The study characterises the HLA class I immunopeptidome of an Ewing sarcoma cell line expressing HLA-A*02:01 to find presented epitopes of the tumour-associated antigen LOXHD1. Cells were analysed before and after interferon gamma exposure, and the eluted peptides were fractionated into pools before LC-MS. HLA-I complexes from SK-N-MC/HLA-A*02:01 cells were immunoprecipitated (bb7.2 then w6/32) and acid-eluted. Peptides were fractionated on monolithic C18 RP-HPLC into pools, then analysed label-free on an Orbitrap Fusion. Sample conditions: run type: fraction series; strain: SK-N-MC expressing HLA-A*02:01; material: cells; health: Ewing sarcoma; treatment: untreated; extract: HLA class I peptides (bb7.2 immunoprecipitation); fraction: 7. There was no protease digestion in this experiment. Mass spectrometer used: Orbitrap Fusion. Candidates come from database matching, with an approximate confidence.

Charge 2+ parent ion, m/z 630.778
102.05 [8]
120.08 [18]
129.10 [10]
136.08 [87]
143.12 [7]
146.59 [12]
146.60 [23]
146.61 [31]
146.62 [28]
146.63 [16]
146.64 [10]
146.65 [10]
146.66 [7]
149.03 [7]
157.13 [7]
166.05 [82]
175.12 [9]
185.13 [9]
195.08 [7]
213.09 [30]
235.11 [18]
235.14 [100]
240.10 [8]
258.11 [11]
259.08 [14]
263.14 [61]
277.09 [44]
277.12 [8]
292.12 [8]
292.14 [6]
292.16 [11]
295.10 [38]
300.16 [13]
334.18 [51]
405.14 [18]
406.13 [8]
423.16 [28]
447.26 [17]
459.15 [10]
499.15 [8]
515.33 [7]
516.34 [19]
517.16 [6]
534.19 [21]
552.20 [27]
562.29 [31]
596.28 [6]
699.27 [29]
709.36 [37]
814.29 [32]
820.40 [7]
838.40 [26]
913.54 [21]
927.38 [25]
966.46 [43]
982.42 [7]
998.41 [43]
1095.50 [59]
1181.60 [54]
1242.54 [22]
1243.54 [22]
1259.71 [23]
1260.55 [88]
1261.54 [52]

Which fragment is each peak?
- 102.05: imm. E
- 120.08: imm. F
- 136.08: imm. Y
- 157.13: int(AL-CO)
- 166.05: y1
- 185.13: int(AL)
- 235.14: a2
- 240.10: int(EQ-H2O)
- 258.11: int(EQ)
- 263.14: b2
- 277.09: y2-H2O
- 277.12: int(FE)
- 295.10: y2
- 300.16: int(ALD)
- 334.18: b3
- 405.14: y3-H2O
- 406.13: y3-NH3
- 423.16: y3
- 447.26: b4
- 534.19: y4-H2O
- 552.20: y4
- 562.29: b5
- 699.27: y5
- 709.36: b6
- 814.29: y6
- 838.40: b7
- 927.38: y7
- 966.46: b8
- 998.41: y8
- 1095.50: b9
- 1260.55: p

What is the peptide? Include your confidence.
YVALDFEQEM(+15.99) (confidence 99%)

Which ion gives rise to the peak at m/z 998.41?
It is y8 at m/z 998.41: the last 8 residues (ALDFEQEM), charge 1+.

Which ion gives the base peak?
m/z 235.14 is a2: the first 2 residues (YV), charge 1+, minus CO.

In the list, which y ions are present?
y1, y2, y3, y4, y5, y6, y7 and y8.